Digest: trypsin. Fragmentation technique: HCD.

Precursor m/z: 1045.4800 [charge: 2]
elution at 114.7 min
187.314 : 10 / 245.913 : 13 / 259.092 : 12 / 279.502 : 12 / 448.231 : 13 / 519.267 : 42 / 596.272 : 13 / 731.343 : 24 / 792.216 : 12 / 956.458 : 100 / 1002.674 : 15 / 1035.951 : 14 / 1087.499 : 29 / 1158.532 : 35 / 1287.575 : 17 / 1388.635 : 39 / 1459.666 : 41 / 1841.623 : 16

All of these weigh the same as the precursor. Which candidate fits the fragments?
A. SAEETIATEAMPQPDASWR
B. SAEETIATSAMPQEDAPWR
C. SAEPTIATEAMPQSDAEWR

SAEETIATEAMPQPDASWR, labeled A. Series b and y, matched ions: 9 for A, 3 for B and 0 for C.

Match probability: 0.99
Annotation: 259.092 is internal EE, 448.231 is y3, 519.267 is y4, 731.343 is y6, 956.458 is y8, 1087.499 is y9, 1158.532 is y10, 1287.575 is y11, 1388.635 is y12, 1459.666 is y13